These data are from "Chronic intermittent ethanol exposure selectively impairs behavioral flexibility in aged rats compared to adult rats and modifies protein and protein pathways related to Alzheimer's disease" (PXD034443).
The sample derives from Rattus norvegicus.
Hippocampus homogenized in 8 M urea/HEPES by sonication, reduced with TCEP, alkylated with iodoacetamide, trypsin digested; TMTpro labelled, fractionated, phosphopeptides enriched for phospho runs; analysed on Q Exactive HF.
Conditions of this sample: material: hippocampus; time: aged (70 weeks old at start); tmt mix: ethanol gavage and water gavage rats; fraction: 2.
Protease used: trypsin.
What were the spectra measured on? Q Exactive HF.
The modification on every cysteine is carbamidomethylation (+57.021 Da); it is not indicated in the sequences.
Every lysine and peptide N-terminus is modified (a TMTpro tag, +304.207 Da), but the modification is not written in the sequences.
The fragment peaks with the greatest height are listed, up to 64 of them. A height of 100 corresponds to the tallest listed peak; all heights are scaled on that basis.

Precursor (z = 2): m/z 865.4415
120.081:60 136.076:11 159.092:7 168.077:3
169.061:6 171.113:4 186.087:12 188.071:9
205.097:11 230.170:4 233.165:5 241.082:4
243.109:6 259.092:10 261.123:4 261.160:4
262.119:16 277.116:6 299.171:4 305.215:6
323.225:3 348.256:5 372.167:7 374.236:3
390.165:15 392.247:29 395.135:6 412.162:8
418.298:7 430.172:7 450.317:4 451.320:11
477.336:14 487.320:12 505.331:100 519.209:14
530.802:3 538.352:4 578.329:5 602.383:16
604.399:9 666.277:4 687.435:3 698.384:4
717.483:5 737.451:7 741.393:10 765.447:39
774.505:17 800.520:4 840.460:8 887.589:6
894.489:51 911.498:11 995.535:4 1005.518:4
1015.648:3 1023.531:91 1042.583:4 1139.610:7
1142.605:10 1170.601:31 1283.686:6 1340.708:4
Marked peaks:
Imm-F	120.081
Imm-Y	136.076
Imm-W	159.092
internal-LG	171.113
internal-GQ	186.087
y1	205.097
internal-FL-CO	233.165
internal-EE-H2O	241.082
internal-GQG	243.109
internal-EE	259.092
internal-PY	261.123
internal-FL	261.160
y2	262.119
internal-LGQ	299.171
tag ion	305.215
y3-H2O	372.167
internal-PYE	390.165
b1	392.247
y4-NH3	430.172
a2	477.336
b2-H2O	487.320
b2	505.331
internal-PYEE	519.209
b3	602.383
internal-PYEEF	666.277
a4	737.451
b4	765.447
b5	894.489
a6	995.535
b6-H2O	1005.518
b6	1023.531
a7	1142.605
b7	1170.601
b8	1283.686
b9	1340.708
Putative peptide: SIPYEEFLGQGW (0.99)
Formula: C76[13C]7H117N15[15N]2O23
Mass error: +0.0 ppm
Bonds covered: 11 of 11
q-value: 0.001
Residues the ladder does not order: none